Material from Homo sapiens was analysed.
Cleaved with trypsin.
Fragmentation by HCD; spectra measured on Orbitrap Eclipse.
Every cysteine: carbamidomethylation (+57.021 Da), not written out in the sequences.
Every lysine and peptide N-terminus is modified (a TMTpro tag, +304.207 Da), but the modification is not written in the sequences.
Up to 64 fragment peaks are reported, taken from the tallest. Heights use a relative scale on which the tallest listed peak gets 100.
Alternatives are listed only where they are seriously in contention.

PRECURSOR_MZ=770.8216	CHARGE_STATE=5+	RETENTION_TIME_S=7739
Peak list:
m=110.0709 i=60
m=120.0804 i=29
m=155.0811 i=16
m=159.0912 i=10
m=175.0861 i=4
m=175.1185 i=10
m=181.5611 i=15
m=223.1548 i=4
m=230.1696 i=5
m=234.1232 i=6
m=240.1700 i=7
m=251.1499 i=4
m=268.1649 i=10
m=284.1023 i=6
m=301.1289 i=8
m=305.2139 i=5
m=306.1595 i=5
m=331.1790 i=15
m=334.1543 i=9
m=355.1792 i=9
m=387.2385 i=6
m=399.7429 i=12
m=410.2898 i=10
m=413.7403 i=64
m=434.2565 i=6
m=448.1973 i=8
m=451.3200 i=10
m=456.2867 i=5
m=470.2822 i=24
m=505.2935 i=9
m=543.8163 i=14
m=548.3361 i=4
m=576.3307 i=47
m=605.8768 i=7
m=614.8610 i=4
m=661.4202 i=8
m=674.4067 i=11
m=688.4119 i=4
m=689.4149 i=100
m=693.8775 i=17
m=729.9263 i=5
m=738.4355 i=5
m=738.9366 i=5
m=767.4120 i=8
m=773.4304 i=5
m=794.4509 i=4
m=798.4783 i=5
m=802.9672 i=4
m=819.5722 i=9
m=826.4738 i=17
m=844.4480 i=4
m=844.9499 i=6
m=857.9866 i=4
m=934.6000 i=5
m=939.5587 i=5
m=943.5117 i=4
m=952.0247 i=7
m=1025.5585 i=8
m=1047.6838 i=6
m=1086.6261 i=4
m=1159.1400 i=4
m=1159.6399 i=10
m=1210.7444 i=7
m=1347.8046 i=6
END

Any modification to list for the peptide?
No, nothing to report.

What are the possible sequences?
{"EAALHIFWNFPGIFGNQQQHYLDVIKR": "99%"}

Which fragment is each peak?
175.1185,y1
819.5722,y4
410.2898,y4^2
934.6000,y5
1047.6838,y6
1210.7444,y7
605.8768,y7^2
1347.8046,y8
674.4067,y8^2
738.4355,y9^2
952.0247,y13^2
1025.5585,y14^2
1159.1400,y17^2
434.2565,b1
505.2935,b2
576.3307,b3
689.4149,b4
826.4738,b5
413.7403,b5^2
939.5587,b6
470.2822,b6^2
1086.6261,b7
543.8163,b7^2
693.8775,b9^2
767.4120,b10^2
844.4480,b12^2
729.9263,y9-NH3^2
857.9866,y11-NH3^2
943.5117,y13-NH3^2
548.3361,a3
661.4202,a4
798.4783,a5
155.0811,internal-PG
223.1548,internal-LH-CO
251.1499,internal-LH
268.1649,internal-PGI
301.1289,internal-WN
306.1595,internal-FW-CO
334.1543,internal-FW
448.1973,internal-FWN
110.0709,imm H
120.0804,imm F
159.0912,imm W
305.2139,whole tag
738.9366,y9^2 M+1
844.9499,b12^2 M+1
1159.6399,y17^2 M+1

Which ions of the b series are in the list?
b1, b2, b3, b4, b5, b6, b7, b9, b10 and b12.

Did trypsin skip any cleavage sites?
1: after K26.